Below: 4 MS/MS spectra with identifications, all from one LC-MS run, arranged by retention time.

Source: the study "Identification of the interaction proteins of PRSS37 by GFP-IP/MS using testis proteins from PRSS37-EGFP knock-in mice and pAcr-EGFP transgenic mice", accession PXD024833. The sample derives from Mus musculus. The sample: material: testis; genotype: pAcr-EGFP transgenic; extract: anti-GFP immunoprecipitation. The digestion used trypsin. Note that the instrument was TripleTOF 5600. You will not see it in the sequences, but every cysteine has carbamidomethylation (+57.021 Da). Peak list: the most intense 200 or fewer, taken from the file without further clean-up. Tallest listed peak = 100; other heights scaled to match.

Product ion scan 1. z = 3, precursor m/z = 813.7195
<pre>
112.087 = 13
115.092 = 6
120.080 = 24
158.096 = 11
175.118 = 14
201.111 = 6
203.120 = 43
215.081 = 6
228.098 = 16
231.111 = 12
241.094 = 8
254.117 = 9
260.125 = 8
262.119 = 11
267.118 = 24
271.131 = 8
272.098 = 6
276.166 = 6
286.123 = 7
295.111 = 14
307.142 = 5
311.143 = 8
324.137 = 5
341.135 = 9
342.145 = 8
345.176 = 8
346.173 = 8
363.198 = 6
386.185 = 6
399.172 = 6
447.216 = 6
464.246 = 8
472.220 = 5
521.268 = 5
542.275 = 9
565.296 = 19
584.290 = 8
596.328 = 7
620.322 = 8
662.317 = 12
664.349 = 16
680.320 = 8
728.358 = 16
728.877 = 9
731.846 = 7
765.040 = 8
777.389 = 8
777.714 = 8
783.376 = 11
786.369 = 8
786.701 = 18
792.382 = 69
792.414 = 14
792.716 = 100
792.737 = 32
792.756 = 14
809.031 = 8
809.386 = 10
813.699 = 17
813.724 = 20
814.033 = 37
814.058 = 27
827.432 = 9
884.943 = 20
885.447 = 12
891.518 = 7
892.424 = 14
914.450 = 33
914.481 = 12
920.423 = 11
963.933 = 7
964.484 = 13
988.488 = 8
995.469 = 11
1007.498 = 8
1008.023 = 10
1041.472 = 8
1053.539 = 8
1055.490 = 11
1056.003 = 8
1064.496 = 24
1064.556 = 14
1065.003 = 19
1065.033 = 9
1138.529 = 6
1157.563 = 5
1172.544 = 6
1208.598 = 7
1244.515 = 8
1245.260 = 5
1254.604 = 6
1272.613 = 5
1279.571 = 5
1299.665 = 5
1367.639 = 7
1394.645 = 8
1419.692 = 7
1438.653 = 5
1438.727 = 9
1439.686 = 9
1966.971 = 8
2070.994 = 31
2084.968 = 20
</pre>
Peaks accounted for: 175.12: y1 | 276.17: y2 | 363.20: y3 | 464.25: y4 | 565.30: y5 | 664.35: y6 | 827.43: y7 | 914.45: y8 | 728.36: y13++ | 295.11: b2 | 346.17: y3-NH3 | 447.22: y4-NH3 | 1053.54: y9-NH3 | 584.29: y10-NH3++ | 1254.60: y11-NH3 | 884.94: y16-NH3++ | 1007.50: y19-NH3++ | 2070.99: y20-NH3 | 1064.50: y21-NH3++ | 231.11: b2-CH4SO | 920.42: b10-CH4SO | 267.12: a2 | 324.14: a3 | 792.38: prec-CH4SO+++ | 262.12: internal-FGG | 112.09: R-NH3 immonium | 120.08: F immonium | 792.72: prec-CH4SO+++ iso1 | 885.45: y16-NH3++ iso1 | 1065.00: y21-NH3++ iso1
Hits: {"M[Oxidation]FGGSGTSSRPSSNRSYVTTSTR": 0.90}

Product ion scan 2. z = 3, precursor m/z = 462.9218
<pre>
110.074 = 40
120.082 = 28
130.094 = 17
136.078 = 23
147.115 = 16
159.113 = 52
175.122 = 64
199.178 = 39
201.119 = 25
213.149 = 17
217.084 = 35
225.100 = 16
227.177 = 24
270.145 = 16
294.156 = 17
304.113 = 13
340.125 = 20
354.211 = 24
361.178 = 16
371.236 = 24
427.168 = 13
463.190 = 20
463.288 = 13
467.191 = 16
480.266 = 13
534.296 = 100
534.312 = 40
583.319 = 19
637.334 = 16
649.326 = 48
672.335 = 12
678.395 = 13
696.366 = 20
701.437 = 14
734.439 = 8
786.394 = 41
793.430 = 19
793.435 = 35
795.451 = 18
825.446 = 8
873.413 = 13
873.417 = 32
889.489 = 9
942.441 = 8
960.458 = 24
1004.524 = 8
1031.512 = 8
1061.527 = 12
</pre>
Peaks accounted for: 371.24: y3 | 534.30: y4 | 649.33: y5 | 786.39: y6 | 873.42: y7 | 960.46: y8 | 637.33: y11++ | 227.18: b2 | 354.21: y3-NH3 | 942.44: y8-H2O | 199.18: a2 | 225.10: internal-SH | 340.13: internal-SHD | 110.07: H immonium | 136.08: Y immonium
Hits: {"LLVTSSHDYPVR": 0.99}

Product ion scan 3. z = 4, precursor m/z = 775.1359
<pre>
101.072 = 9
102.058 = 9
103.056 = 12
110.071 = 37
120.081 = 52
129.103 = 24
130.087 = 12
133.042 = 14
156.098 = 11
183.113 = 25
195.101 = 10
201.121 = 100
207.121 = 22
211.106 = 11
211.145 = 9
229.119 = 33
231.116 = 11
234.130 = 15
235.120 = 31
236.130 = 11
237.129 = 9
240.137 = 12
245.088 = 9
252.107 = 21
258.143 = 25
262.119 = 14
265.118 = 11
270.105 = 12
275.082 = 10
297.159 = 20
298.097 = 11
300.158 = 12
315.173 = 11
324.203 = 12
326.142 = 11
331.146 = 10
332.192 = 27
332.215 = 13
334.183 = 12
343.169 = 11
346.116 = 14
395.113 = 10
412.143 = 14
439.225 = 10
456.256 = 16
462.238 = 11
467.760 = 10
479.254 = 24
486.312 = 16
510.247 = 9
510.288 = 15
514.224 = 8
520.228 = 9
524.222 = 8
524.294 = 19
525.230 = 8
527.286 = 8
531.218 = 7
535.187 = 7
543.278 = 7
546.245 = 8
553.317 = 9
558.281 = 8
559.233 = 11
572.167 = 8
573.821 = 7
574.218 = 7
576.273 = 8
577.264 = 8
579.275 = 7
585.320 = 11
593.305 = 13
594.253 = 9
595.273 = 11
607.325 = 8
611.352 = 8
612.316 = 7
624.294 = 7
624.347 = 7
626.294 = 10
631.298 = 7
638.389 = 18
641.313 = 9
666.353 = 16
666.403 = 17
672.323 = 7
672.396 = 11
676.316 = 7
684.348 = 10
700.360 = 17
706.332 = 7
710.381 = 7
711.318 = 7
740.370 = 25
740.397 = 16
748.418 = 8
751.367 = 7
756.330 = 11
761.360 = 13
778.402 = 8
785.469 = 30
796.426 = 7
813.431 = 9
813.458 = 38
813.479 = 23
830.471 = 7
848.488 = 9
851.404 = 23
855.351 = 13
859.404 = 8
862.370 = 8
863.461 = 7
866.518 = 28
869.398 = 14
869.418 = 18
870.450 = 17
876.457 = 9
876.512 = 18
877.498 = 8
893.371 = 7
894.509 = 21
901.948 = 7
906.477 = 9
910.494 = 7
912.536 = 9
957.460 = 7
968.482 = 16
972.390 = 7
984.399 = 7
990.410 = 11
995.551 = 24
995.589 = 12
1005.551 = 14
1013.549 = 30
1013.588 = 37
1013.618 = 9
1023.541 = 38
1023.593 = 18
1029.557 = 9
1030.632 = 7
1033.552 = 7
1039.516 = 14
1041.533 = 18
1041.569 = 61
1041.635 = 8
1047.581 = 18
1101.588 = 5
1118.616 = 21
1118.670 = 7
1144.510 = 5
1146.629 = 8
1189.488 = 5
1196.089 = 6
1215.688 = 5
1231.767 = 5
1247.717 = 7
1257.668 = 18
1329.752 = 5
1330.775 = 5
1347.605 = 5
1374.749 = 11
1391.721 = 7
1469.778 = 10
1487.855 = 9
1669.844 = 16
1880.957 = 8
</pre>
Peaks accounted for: 332.19: y3 | 479.25: y4 | 240.14: y4++ | 593.31: y5 | 297.16: y5++ | 740.37: y6 | 869.42: y7 | 968.48: y8 | 1039.52: y9 | 862.37: y14++ | 229.12: b2 | 894.51: b8 | 1041.57: b9 | 1374.75: b12 | 1487.86: b13 | 129.10: y1-H2O | 130.09: y1-NH3 | 258.14: y2-NH3 | 462.24: y4-NH3 | 576.27: y5-NH3 | 851.40: y7-H2O | 211.11: b2-H2O | 510.25: b5-H2O | 666.35: b6-H2O | 1023.54: b9-H2O | 1257.67: b11-H2O | 1880.96: b16-H2O | 201.12: a2 | 343.17: internal-ADR | 346.12: internal-NCA | 456.26: internal-LADR | 572.17: internal-CHNC | 110.07: H immonium | 120.08: F immonium | 133.04: C(cam) immonium
Hits: {"EVLADRPLFPHVLCHNCAVEFNFGQK": 0.90}

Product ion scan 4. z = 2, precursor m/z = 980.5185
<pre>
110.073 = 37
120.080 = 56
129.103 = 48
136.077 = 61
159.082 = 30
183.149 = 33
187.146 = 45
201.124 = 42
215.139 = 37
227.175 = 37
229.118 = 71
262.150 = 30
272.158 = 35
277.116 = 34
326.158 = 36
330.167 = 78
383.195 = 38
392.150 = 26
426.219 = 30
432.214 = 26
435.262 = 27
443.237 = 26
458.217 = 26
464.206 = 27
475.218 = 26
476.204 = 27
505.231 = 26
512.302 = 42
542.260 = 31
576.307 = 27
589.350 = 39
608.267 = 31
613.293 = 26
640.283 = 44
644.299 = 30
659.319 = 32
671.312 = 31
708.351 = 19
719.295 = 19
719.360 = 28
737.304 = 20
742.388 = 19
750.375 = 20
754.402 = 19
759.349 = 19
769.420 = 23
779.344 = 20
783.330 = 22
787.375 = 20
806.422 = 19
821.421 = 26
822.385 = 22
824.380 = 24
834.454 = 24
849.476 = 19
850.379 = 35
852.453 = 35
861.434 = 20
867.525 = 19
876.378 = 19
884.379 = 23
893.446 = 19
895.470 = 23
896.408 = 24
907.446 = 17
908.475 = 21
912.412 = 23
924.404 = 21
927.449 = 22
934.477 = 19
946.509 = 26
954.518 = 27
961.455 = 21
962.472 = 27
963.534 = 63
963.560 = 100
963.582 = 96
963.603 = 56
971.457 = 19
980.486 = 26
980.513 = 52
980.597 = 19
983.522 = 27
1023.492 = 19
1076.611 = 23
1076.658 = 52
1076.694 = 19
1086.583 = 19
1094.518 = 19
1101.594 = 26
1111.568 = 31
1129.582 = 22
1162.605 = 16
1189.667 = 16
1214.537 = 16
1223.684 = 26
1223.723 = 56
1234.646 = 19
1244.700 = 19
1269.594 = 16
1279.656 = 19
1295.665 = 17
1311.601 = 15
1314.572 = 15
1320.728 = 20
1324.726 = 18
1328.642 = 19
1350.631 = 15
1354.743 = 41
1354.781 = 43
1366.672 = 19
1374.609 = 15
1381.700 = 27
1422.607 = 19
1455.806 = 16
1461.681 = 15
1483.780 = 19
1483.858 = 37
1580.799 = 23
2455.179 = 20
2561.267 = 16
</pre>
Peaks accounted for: 262.15: y2 | 512.30: y4 | 963.58: y8 | 1076.66: y9 | 1223.72: y10 | 1354.78: y11 | 1483.78: y12 | 215.14: b2 | 330.17: b3 | 737.30: b6 | 884.38: b7 | 1094.52: b9 | 893.45: b15++ | 849.48: y7-NH3 | 719.30: b6-H2O | 187.15: a2 | 980.51: prec++ | 505.23: internal-LDFE | 110.07: H immonium | 120.08: F immonium
Hits: {"TLDFEMFLPILQHISR": 0.99}